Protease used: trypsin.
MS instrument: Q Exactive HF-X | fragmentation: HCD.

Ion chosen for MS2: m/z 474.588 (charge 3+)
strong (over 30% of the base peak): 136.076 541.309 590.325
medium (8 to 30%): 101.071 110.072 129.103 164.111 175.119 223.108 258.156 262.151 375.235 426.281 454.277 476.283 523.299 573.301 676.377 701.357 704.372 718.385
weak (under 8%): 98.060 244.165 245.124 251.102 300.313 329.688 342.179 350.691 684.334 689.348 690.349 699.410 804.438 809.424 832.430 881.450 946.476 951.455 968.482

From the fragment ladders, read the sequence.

A neutral mass of 1420.742 Da follows from the precursor at m/z 474.588 with charge 3+.

y fragments, read from the C-terminus, starting with one water and one proton (19.018):
y1 175.119: +156.101 = R
y2 262.151: +87.032 = S
y3 375.235: +113.084 = L/I
y4 476.283: +101.048 = T
y5 590.325: +114.042 = N
y6 718.385: +128.060 = Q
y7 881.450: +163.065 = Y
y8 968.482: +87.032 = S
End of the y ladder to MH+: 453.27 = a gap (residues unknown)

From a start of one proton (1.007), the b ions read from the N-terminal end:
b2 258.156: +257.149 = perhaps E + K, or R + T (order unknown)
b4 454.277: +196.121 = perhaps P + V (order unknown)
b5 541.309: +87.032 = S
b6 704.372: +163.063 = Y
b7 832.430: +128.058 = Q
b8 946.476: +114.046 = N

These singly charged ions give only part of the sequence: [257.149][196.121]SYQNTLSR. Mass does not tell L from I, so L stands for either.

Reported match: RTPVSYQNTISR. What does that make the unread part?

Gap 257.149 -> RT (257.149)
Gap 196.121 -> PV (196.121)
The peptide's calculated mass is 1420.742 Da.

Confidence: 99%
Fragment ions: 175.119 = y1, 262.151 = y2, 375.235 = y3, 476.283 = y4, 590.325 = y5, 718.385 = y6, 881.450 = y7, 968.482 = y8, 258.156 = b2, 454.277 = b4, 541.309 = b5, 704.372 = b6, 832.430 = b7, 946.476 = b8, 245.124 = y2-NH3, 573.301 = y5-NH3, 701.357 = y6-NH3, 350.691 = y6-H2O^2, 951.455 = y8-NH3, 523.299 = b5-H2O, 426.281 = a4, 676.377 = a6, 804.438 = a7, 223.108 = int SY-CO, 251.102 = int SY, 101.071 = immonium Q, 136.076 = immonium Y